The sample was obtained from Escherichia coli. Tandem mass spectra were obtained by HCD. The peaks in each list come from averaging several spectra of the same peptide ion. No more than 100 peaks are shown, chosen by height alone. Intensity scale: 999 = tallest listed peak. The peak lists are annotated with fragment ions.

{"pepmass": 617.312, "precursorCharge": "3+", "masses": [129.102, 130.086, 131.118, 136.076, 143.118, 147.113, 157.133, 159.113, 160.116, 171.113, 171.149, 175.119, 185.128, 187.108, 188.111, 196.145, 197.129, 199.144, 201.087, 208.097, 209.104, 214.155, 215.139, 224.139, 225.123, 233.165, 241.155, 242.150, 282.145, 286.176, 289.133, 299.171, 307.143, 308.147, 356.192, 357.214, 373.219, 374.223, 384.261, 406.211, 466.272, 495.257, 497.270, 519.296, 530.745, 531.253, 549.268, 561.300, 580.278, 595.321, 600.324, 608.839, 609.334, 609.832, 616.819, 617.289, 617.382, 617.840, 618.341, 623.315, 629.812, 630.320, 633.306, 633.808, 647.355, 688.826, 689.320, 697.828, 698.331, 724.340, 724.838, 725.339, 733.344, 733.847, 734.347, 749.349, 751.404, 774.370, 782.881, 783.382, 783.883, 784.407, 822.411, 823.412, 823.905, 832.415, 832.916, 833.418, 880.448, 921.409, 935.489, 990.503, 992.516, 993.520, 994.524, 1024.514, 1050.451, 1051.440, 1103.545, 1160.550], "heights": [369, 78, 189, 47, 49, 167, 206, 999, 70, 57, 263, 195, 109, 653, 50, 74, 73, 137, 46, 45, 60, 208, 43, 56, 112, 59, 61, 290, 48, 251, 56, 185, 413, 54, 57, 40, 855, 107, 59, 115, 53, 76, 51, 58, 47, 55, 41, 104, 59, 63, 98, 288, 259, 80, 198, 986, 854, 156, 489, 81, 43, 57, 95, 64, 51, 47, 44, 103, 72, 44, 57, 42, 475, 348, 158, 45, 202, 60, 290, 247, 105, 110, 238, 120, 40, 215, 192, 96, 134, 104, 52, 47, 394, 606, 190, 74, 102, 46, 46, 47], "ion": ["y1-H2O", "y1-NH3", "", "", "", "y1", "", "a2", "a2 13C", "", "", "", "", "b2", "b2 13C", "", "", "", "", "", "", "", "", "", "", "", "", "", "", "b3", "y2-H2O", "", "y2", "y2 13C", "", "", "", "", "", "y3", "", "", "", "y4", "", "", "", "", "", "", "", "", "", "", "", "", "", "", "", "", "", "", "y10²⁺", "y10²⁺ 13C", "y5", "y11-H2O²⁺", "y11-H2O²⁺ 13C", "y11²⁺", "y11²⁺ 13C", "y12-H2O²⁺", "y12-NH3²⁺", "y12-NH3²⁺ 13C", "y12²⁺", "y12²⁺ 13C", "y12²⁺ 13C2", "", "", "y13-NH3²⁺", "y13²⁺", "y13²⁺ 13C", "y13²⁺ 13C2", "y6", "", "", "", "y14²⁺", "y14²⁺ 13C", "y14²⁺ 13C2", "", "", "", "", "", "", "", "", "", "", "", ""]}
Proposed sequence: SVVVAENTEHHQLVC[+57.0215]K
Confidence: very high
PTMs: carbamidomethylation on C15 | Intensity explained: 38% | Bonds covered: 11 of 15 | Taxon: Escherichia coli | Order taken from the database: S1-V2, N7-H10